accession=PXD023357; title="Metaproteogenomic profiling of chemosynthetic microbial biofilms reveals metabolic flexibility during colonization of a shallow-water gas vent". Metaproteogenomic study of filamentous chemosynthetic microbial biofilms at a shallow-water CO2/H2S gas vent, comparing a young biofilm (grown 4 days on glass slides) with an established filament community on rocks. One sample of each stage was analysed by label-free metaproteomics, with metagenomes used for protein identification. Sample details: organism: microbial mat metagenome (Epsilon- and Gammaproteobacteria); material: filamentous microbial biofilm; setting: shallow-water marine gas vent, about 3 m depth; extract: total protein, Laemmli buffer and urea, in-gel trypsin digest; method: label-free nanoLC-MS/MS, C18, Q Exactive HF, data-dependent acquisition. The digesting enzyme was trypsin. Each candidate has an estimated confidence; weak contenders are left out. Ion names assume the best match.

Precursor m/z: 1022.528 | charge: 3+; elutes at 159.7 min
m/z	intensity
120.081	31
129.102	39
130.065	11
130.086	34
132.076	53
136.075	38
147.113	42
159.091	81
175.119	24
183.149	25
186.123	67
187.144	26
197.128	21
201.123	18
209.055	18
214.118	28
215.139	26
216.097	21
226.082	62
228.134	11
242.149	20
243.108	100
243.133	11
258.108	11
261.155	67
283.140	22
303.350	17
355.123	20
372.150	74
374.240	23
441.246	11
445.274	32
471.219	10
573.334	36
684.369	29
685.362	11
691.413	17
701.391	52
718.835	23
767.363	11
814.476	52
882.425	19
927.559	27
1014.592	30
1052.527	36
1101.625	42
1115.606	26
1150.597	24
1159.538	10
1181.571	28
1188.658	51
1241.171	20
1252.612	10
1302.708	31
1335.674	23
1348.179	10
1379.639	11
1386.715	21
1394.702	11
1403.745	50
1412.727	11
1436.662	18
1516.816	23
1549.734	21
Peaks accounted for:
y1 +K: 147.113
y2 +N: 261.155
y3 +L: 374.240
y4 +A: 445.274
y5 +Q: 573.334
y6 +Q: 701.391
y7 +L: 814.476
y8 +L: 927.559
y9 +S: 1014.592
y10 +S: 1101.625
y11 +S: 1188.658
y12 +N: 1302.708
y13 +T: 1403.745
y14 +L: 1516.816
b2 +NQ: 243.108
b3 +E: 372.150
b4 +V: 471.219
b11: 1379.639
b12 +G: 1436.662
b12++: 718.835
b13 +L: 1549.734
y1-H2O: 129.102
y1-NH3: 130.086
y6-NH3: 684.369
y13-NH3: 1386.715
b2-NH3: 226.082
b3-NH3: 355.123
b25-NH3++: 1394.702
internal LT-CO: 187.144
internal LT-H2O: 197.128
internal SL: 201.123
internal LT: 215.139
internal TN: 216.097
internal LN: 228.134
internal LQ: 242.149
internal QE: 258.108
internal LQQA: 441.246
immonium W: 159.091
Candidate sequences:
1) NQEVDPLHIM[Oxidation]WGLLTNSSSLLQQALNK (confident)
PTMs: oxidation on M10
Chemical formula: C134H217N37O43S
Calculated mass: 3064.5652 Da
Bond coverage: 19 of 26
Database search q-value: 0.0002
Observed mass: 3064.562 Da